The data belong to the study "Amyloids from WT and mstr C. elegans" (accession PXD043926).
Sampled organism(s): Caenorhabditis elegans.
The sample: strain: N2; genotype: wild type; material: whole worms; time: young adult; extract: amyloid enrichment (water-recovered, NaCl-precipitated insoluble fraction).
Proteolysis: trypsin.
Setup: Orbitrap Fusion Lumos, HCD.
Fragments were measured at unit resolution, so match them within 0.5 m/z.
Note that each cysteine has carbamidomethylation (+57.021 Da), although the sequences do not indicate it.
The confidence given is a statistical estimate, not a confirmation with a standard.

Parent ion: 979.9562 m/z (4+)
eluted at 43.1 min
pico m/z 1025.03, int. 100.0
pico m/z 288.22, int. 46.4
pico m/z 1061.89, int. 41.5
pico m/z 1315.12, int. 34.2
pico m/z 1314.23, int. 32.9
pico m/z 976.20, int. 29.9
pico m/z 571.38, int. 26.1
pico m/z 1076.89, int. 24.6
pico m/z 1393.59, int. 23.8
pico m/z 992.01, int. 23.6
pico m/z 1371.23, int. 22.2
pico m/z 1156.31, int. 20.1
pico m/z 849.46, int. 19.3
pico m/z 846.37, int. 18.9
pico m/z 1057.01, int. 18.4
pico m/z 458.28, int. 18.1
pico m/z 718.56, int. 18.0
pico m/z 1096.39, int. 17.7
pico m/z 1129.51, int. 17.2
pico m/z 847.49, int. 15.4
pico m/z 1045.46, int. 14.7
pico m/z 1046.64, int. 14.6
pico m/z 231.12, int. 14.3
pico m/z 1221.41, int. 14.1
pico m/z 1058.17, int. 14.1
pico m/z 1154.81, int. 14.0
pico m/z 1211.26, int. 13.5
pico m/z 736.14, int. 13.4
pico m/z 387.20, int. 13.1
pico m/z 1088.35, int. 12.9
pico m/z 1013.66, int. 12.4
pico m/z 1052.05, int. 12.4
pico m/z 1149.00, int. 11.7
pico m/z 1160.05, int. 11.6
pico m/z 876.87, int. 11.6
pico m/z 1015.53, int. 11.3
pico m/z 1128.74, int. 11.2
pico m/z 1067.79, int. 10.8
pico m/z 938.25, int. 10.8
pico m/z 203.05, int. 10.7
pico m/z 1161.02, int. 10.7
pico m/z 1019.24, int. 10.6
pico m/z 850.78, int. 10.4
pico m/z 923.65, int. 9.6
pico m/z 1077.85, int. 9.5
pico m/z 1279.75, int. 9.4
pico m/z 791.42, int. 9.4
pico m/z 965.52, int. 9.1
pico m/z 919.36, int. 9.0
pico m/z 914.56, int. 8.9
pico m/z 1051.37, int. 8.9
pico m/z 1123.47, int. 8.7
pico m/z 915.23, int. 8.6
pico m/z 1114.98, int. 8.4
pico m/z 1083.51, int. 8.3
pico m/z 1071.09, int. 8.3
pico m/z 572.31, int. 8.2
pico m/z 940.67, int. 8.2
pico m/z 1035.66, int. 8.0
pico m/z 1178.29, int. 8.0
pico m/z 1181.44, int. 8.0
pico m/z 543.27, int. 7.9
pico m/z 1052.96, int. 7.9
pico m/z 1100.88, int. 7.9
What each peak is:
288.22 y2 +IR
791.42 y6
919.36 y7 +K
1076.89 y18++
1314.23 y23++
387.20 b3 +CPE
458.28 b4 +A
571.38 b5 +L
846.37 b7 +FQ
1096.39 b29+++
543.27 a5
572.31 b5 M+1
Shortlist: {"CPEALFQPSFLGMESAGIHETSYNSIMKCDIDIR": "90%"}
Calculated mass: 3915.7940 Da
Intensity explained: 22%
Bonds covered: 10 of 33
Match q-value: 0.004
Residues the ladder does not order: C1-E3, F6-Q7, P8-L11, G12-A16, G17-M27, D30-D32, I33-R34